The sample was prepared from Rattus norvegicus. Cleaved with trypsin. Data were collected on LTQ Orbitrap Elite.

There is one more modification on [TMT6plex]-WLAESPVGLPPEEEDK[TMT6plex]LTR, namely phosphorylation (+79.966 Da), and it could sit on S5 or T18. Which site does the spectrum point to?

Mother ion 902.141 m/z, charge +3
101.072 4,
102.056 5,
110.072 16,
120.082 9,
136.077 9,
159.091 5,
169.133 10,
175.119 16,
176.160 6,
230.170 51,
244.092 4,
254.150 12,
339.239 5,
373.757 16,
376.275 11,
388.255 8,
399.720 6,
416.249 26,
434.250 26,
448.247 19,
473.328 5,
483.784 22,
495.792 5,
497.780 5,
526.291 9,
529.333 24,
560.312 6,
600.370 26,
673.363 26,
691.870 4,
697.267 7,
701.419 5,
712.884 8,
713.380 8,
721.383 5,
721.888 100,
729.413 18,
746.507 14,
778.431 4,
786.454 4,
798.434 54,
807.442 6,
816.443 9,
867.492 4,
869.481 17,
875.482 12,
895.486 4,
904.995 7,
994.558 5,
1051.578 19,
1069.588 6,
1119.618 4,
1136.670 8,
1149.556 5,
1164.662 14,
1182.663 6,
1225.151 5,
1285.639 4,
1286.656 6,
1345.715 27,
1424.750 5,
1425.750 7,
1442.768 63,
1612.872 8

S5 accounts for y10++ at 721.888, y9 at 1345.715 and y10 at 1442.768, which T18 cannot do. Position of the modification: S5. Written out: [TMT6plex]-WLAES[Phospho]PVGLPPEEEDK[TMT6plex]LTR.

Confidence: 0.99
Peak assignments:
- 175.119: y1
- 746.507: y4
- 373.757: y4++
- 495.792: y6++
- 1119.618: y7
- 560.312: y7++
- 1345.715: y9
- 673.363: y9++
- 1442.768: y10
- 721.888: y10++
- 778.431: y11++
- 1612.872: y12
- 904.995: y14++
- 416.249: b1
- 529.333: b2
- 600.370: b3
- 729.413: b4
- 1149.556: b8
- 1424.750: y10-H2O
- 1425.750: y10-NH3
- 712.884: y10-H2O++
- 713.380: y10-NH3++
- 798.434: b5-H3PO4
- 895.486: b6-H3PO4
- 994.558: b7-H3PO4
- 1051.578: b8-H3PO4
- 1164.662: b9-H3PO4
- 388.255: a1
- 701.419: a4
- 869.481: precursor-H3PO4+++
- 254.150: internal PVG
- 697.267: internal PPEEED
- 102.056: immonium E
- 159.091: immonium W
- 230.170: cleaved tag